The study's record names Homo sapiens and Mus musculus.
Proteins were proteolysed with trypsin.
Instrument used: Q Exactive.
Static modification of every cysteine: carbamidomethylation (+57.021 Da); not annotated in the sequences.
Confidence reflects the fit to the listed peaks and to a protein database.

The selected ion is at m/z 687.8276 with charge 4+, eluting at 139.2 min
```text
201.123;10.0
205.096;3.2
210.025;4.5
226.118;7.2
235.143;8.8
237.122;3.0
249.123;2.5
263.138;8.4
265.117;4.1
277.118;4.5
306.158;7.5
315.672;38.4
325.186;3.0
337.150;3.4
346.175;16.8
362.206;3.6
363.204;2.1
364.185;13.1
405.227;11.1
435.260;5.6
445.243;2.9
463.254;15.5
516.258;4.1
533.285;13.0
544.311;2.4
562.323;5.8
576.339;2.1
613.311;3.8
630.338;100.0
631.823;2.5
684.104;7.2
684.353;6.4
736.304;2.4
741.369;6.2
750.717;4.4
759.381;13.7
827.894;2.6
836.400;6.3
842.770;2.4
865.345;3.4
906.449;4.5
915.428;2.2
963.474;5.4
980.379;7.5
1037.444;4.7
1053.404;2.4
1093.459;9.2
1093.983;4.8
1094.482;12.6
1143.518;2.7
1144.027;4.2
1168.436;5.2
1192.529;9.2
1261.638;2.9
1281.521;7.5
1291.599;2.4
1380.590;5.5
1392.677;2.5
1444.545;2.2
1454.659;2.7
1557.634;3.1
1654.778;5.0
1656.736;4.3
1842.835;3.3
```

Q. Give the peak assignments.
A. [(306.158, "y2 +MR"), (405.227, "y3 +V"), (533.285, "y4 +Q"), (630.338, "y5 +P"), (315.672, "y5(2+)"), (759.381, "y6 +E"), (906.449, "y7 +F"), (963.474, "y8 +G"), (1037.444, "y17(2+)"), (1093.983, "y18(2+) +L"), (1143.518, "y19(2+) +V"), (201.123, "b2 +VT"), (364.185, "b3 +Y"), (463.254, "b4 +V"), (562.323, "b5 +V"), (1261.638, "b11"), (1392.677, "b12 +M"), (1654.778, "b14 +FD"), (827.894, "b14(2+)"), (1842.835, "b16 +MG"), (516.258, "y4-NH3"), (613.311, "y5-NH3"), (741.369, "y6-H2O"), (346.175, "b3-H2O"), (445.243, "b4-H2O"), (544.311, "b5-H2O"), (435.260, "a4"), (205.096, "int(GF)"), (226.118, "int(PQ)"), (235.143, "int(YV-CO)"), (237.122, "int(TY-CO)"), (249.123, "int(FE-CO)"), (263.138, "int(YV)"), (265.117, "int(TY)"), (277.118, "int(FE)"), (325.186, "int(PQV)"), (362.206, "int(YVV)"), (1144.027, "y19(2+) M+1")]

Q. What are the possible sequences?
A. VTYVVLDEADRMFDMGFEPQVMR
Estimated confidence: very strong

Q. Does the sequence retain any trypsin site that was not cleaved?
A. 1 in total, after R11.

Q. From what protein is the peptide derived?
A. Probable ATP-dependent RNA helicase DDX46 (DDX46, Q7L014, Homo sapiens), residues 523 to 545; the same sequence is also encoded elsewhere (other genes: 1).